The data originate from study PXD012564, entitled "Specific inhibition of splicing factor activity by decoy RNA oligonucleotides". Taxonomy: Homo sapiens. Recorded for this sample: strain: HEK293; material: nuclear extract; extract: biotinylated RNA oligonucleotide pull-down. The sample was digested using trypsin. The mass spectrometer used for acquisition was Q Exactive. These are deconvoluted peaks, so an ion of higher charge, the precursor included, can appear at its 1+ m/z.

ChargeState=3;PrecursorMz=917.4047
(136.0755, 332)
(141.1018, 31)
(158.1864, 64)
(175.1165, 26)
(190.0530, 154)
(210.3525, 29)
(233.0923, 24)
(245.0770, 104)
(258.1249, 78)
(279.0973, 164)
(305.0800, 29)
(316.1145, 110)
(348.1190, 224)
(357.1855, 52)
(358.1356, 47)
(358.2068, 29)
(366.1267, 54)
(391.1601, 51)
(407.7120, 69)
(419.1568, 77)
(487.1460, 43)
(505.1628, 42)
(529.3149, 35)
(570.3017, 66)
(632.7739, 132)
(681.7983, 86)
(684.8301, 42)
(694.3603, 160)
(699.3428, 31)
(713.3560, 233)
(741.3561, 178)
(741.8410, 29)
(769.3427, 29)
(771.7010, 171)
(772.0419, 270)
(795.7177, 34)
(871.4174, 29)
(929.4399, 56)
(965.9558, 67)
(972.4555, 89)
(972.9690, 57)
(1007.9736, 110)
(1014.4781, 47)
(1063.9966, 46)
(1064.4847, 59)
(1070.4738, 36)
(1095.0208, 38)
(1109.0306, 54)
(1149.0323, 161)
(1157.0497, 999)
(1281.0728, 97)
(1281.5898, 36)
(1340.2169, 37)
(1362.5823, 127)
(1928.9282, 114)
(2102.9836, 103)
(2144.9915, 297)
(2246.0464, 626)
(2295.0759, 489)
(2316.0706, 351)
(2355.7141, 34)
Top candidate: (ac)-M(ox)DEAGSSASGGGFRPGVDSLDEPPNSR
ID confidence: 90%
Other candidates: none
Modifications: acetylation on the N-terminus and oxidation on M1; Theoretical neutral mass: 2749.1886 Da; Mass error: +1.3 ppm; Share of listed intensity explained: 19%
Interpreted peaks: y23 at 2246.0464 | b1 at 190.0530 | y20++ at 1007.9736 | y26++ at 1281.0728 | y19++ at 972.4555 | y5 at 570.3017 | y9 at 1014.4781 | b4-H2O at 487.1460 | b4 at 505.1628 | y22++ at 1095.0208 | y6 at 699.3428 | b2 at 305.0800 | y1 at 175.1165